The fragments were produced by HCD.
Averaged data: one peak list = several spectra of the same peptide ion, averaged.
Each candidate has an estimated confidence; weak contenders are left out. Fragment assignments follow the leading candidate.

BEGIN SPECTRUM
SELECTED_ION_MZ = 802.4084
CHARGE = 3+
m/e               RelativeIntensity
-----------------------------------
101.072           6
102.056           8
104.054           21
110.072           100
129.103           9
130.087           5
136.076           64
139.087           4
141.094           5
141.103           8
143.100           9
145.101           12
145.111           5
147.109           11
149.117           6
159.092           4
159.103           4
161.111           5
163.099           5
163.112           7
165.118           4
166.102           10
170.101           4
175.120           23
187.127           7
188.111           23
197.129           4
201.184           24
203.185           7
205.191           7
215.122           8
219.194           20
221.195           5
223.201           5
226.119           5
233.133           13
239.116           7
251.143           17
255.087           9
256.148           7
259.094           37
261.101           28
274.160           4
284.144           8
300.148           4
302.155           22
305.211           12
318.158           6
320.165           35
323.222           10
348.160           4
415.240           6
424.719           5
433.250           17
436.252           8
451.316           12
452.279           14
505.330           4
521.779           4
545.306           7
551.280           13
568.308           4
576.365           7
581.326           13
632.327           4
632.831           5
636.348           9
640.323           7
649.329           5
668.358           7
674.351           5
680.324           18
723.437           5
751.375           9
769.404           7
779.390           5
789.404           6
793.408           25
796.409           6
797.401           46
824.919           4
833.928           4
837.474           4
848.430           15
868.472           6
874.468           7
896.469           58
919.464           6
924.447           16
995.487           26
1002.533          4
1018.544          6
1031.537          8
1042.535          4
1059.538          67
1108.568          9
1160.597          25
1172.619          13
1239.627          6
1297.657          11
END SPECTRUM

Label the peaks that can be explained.
imm H 110.072 | y9 1059.538 | b6 995.487 | b4 793.408 | y10 1160.597 | y1 175.120 | imm M 104.054 | b3 680.324 | b5 924.447 | b2 551.280 | whole tag 305.211 | y11 1297.657 | b7 1108.568 | imm E 102.056 | b1 436.252 | y7 874.468 | y11-H2O++ 640.323 | y4 545.306 | imm Q 101.072 | y16-NH3++ 919.464 | prec-H2O+++ 796.409 | y11++ 649.329 | y5 674.351 | y9-NH3 1042.535 | y8 1002.533

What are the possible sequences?
(itraq8)-MN(deam)ELMALHTGQSLEQIER (99%)

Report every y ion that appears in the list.
y1, y4, y5, y7, y8, y9, y10 and y11.

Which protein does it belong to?
ATP-dependent Clp protease proteolytic subunit (clpP, P0A6G7), residues 163 to 180.

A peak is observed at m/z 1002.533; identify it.
m/z 1002.533: y8, the last 8 residues (QSLEQIER), charge 1+.